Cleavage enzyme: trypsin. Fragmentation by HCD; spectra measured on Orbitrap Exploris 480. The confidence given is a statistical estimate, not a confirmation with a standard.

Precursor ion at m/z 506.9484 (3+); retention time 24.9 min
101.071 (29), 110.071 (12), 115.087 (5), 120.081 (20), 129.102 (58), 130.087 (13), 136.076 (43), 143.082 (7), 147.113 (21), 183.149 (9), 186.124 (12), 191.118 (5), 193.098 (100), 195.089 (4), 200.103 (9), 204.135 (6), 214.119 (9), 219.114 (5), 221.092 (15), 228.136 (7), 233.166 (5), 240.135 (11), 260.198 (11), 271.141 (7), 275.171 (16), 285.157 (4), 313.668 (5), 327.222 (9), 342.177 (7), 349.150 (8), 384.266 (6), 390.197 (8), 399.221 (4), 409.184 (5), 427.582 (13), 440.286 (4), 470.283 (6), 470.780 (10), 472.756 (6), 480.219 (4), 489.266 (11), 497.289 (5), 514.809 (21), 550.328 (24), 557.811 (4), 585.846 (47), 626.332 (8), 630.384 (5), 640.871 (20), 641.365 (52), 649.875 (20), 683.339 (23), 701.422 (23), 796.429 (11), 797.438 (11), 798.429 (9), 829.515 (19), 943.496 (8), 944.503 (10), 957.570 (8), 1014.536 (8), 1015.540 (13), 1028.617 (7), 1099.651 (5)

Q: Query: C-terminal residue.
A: That is lysine (K).

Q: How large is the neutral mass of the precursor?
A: Take the m/z, subtract 1.00728, multiply what remains by 3, and you get 1517.823 Da.

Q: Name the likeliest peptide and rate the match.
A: GYQAAAQKAQELLK
How sure: 99%
Lower-ranked matches: none found

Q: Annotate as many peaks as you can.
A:
m/z 147.113: y1
m/z 260.198: y2
m/z 630.384: y5
m/z 701.422: y6
m/z 829.515: y7
m/z 957.570: y8
m/z 1028.617: y9
m/z 514.809: y9++
m/z 1099.651: y10
m/z 550.328: y10++
m/z 585.846: y11++
m/z 649.875: y12++
m/z 221.092: b2
m/z 349.150: b3
m/z 129.102: y1-H2O
m/z 130.087: y1-NH3
m/z 470.283: y8-H2O++
m/z 470.780: y8-NH3++
m/z 640.871: y12-H2O++
m/z 641.365: y12-NH3++
m/z 193.098: a2
m/z 115.087: AA-CO internal
m/z 143.082: AA internal
m/z 200.103: QA internal
m/z 214.119: AAA internal
m/z 271.141: QAA internal
m/z 342.177: QAAA internal
m/z 101.071: Imm-Q
m/z 136.076: Imm-Y

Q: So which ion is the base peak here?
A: m/z 193.098 = a2; the first 2 residues (GY), charge 1+, minus CO.

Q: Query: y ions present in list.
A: y1, y2, y5, y6, y7, y8, y9, y10, y11 and y12.

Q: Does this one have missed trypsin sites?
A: 1 skipped, after K8.